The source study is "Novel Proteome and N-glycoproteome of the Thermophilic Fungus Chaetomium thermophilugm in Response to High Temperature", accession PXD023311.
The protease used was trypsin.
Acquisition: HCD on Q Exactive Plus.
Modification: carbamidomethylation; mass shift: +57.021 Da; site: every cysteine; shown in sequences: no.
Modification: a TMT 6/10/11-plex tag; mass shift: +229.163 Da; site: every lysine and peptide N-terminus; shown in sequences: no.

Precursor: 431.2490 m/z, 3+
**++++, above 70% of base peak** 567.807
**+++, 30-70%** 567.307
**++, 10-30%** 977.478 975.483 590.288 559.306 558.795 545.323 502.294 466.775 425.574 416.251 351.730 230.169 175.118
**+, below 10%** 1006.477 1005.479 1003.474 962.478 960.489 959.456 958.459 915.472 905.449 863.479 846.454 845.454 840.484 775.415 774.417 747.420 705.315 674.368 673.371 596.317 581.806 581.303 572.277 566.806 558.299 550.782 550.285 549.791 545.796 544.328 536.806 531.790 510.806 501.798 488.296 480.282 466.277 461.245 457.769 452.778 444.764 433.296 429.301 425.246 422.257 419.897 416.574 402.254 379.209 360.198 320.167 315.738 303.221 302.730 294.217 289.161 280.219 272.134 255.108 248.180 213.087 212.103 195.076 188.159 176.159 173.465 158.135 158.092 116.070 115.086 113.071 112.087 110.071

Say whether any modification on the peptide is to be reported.
Nope.

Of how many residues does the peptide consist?
The peptide has 7 residues.

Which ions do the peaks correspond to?
175.118  y1 +R
289.161  y2 +N
360.198  y3 +A
461.245  y4 +T
590.288  y5 +E
705.315  y6 +D
294.217  b1²⁺ +K
351.730  b2²⁺ +D
416.251  b3²⁺ +E
466.775  b4²⁺ +T
502.294  b5²⁺ +A
158.092  y1-NH3
272.134  y2-NH3
572.277  y5-H2O
457.769  b4-H2O²⁺
425.246  prec-H2O³⁺
425.574  prec-NH3³⁺
112.087  imm. R-NH3
230.169  whole tag

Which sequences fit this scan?
KDETANR (0.99)

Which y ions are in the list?
y1, y2, y3, y4, y5 and y6.

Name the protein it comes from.
Methyltransferase-like protein (CTHT_0029030, G0S816, Chaetomium thermophilum), residues 29 to 35.

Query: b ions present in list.
b1, b2, b3, b4 and b5.